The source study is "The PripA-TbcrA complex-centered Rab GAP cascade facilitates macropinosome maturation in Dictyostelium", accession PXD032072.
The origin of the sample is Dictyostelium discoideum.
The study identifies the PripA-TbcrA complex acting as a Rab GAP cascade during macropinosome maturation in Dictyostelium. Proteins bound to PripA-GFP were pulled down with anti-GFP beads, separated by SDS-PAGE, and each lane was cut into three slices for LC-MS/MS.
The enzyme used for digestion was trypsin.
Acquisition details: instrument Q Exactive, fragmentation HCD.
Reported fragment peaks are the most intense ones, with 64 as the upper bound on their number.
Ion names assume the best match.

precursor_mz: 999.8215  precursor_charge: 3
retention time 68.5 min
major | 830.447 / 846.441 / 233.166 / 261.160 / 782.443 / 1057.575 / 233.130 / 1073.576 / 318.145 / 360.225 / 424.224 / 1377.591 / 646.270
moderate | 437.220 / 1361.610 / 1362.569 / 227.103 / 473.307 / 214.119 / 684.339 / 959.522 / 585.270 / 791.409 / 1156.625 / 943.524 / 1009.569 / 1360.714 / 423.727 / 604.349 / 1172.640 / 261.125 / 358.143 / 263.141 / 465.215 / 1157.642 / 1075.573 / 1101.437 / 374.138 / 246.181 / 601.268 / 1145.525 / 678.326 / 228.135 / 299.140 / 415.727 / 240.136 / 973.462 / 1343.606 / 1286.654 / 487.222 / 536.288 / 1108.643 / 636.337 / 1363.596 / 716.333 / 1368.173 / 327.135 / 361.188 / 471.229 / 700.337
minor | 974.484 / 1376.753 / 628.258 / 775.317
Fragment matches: y2+ 246.18, y3+ 360.23, y4+ 473.31, y7+ 846.44, y7++ 423.73, y8+ 959.52, y9+ 1073.58, y10+ 1172.64, b2+ 261.16, b3+ 424.22, b5+ 716.33, b7+ 973.46, b9+ 1145.53, b11+ 1361.61, y7-CH4SO+ 782.44, y9-CH4SO+ 1009.57, y10-CH4SO+ 1108.64, b11-H2O+ 1343.61, a2+ 233.17, int PYG 318.15, int FVN 361.19, int PEM(+15.99) 374.14, int PYGF 465.22, int LPEM(+15.99) 487.22, int PEM(+15.99)IN 601.27, int PYGFVN 678.33, int PEM(+15.99)INV 700.34
Putative IDs:
1) LFYYEKEGDSEPYGFVNLPEM(+15.99)INVK	moderate, 70%
2) LFYYEKEGDSEP(+15.99)YGFVNLPEMINVK	very weak, 25%
Observed mass: 2996.443 Da